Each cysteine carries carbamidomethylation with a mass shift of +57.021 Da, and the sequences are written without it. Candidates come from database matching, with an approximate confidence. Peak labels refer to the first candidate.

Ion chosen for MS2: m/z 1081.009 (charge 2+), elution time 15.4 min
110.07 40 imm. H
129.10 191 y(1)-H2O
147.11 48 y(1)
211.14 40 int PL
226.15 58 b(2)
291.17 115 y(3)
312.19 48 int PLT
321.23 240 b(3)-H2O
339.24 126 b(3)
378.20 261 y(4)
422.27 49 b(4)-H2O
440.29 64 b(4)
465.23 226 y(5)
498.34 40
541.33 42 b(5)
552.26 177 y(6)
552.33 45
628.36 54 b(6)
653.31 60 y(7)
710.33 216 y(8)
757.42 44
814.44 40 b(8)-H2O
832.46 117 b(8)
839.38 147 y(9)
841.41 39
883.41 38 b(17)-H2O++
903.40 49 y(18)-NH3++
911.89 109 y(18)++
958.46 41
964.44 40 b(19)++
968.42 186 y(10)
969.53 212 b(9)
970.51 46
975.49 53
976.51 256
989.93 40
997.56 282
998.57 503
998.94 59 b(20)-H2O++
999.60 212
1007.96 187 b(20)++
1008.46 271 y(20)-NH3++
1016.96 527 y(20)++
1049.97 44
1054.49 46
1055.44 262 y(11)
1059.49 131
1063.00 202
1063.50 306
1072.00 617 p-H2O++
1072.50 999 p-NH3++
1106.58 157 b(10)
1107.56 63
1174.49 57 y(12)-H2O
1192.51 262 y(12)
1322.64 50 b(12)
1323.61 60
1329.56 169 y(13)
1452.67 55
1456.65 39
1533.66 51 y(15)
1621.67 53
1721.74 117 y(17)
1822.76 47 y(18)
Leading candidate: KPLTTSGFHHSEEGTSSSGSK
Confidence: confident
Next best: none in contention
Formula: C90H141N27O35
Monoisotopic mass: 2160.0083 Da
Bond coverage: 19 of 20
Protein match: Centrosomal protein of 170 kDa (CEP170, Q5SW79)
Position in protein: 561-581
Protein's organism: Homo sapiens
Observed mass: 2160.003 Da
Residues the ladder does not order: G7-F8

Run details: Material from Homo sapiens was analysed. Recorded for this sample: run type: fraction series; strain: MHCC97H; material: cells; health: hepatocellular carcinoma; method: Q Exactive, data-dependent LC-MS/MS. Fragmentation type: HCD.